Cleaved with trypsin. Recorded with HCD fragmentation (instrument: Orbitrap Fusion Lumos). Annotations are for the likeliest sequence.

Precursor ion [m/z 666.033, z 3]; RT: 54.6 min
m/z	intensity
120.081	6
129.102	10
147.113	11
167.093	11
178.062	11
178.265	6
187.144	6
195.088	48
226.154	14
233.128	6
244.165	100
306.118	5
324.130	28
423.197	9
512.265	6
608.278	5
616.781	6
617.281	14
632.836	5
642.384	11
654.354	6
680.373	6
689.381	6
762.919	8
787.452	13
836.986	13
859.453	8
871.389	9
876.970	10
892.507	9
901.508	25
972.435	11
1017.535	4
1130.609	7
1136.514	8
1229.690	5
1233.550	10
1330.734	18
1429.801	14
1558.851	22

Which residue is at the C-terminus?
Lysine [K].

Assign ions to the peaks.
Imm-F 120.081; y1-H2O+ 129.102; y1+ 147.113; a2+ 167.093; b2+ 195.088; y2-H2O+ 226.154; y2+ 244.165; b3-H2O+ 306.118; b3+ 324.130; b4+ 423.197; b12++ 632.836; b13-H2O++ 680.373; b13++ 689.381; b14++ 762.919; y14++ 787.452; y15++ 836.986; b16++ 876.970; b8+ 892.507; y16++ 901.508

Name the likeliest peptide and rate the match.
GHEVTVLRPSTSIFLDPK
Reliability: confident, 99%

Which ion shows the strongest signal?
The peak at m/z 244.165 is y2+: the last 2 residues (PK), charge 1+.

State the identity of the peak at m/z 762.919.
m/z 762.919 is labelled b14++, which refers to the first 14 residues (GHEVTVLRPSTSIF), charge 2+.

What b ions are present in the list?
b2, b3, b4, b8, b12, b13, b14 and b16.